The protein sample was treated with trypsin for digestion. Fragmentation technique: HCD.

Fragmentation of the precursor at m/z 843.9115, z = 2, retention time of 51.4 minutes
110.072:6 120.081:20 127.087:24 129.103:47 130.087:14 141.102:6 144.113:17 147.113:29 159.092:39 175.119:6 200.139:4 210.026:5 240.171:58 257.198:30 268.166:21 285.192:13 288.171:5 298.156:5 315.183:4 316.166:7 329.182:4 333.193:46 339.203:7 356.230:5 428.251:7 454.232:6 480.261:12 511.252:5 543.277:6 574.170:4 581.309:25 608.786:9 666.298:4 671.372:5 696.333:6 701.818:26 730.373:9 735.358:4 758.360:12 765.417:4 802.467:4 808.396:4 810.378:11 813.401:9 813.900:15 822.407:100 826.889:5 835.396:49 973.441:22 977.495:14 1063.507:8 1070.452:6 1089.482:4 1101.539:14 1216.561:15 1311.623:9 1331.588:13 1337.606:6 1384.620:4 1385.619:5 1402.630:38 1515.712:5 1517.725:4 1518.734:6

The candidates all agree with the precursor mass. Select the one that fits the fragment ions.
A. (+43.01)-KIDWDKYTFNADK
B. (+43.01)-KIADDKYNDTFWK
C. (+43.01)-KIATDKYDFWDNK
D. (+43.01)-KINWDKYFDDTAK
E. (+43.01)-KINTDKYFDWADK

Best fit: B

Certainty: 99%
Labelled peaks:
| m/z | ion |
|---|---|
| 120.081 | immonium F |
| 129.103 | y1-18 |
| 130.087 | y1-17 |
| 144.113 | a1 |
| 147.113 | y1 |
| 159.092 | immonium W |
| 257.198 | a2 |
| 268.166 | b2-17 |
| 285.192 | b2 |
| 315.183 | y2-18 |
| 316.166 | y2-17 |
| 333.193 | y2 |
| 339.203 | b3-17 |
| 356.230 | b3 |
| 454.232 | b4-17 |
| 480.261 | y3 |
| 581.309 | y4 |
| 608.786 | y9^2 |
| 666.298 | y10^2 |
| 696.333 | y5 |
| 701.818 | y11^2 |
| 758.360 | y12^2 |
| 810.378 | y6 |
| 835.396 | p-17^2 |
| 973.441 | y7 |
| 1089.482 | b9-17 |
| 1101.539 | y8 |
| 1216.561 | y9 |
| 1331.588 | y10 |
| 1337.606 | b11-17 |
| 1384.620 | y11-18 |
| 1385.619 | y11-18+i |
| 1402.630 | y11 |
| 1515.712 | y12 |